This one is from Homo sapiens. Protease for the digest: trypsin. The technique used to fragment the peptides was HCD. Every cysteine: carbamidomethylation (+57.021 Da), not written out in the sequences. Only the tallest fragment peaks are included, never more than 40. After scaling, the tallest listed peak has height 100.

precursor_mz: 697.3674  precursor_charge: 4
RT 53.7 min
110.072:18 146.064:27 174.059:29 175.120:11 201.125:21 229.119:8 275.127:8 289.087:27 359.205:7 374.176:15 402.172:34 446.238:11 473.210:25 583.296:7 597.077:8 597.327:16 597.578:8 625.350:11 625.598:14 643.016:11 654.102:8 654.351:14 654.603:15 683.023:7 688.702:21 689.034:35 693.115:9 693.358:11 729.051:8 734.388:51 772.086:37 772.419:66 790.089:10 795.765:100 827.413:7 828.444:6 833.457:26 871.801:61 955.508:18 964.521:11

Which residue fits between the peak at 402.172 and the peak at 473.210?
Peak-to-peak difference 71.038; matches alanine (A), residue mass 71.037.

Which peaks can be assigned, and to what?
175.120 = y1 +R | 359.205 = y3 +PS | 446.238 = y4 +S | 583.296 = y5 +H | 827.413 = y7 +PF | 643.016 = y15^3+ | 688.702 = y16^3+ +H | 734.388 = y17^3+ +H | 772.086 = y18^3+ +I | 795.765 = y19^3+ +A | 597.077 = y19^4+ | 625.350 = y20^4+ +I | 871.801 = y21^3+ +D | 654.102 = y21^4+ | 174.059 = b1 +[+42.0106]-M | 289.087 = b2 +D | 402.172 = b3 +I | 473.210 = b4 +A | 955.508 = y15-17^2+ | 146.064 = a1 | 374.176 = a3 | 693.115 = parent-17^4+ | 201.125 = DI-28 internal | 229.119 = DI internal | 275.127 = HH internal | 110.072 = H immonium | 597.327 = y19^4+ isotope | 597.578 = y19^4+ 2nd isotope | 625.598 = y20^4+ isotope | 654.351 = y21^4+ isotope | 654.603 = y21^4+ 2nd isotope | 689.034 = y16^3+ isotope | 772.419 = y18^3+ isotope

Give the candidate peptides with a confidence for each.
#1 [+42.0106]-MDIAIHHPWIRRPFFPFHSPSR, probability 99%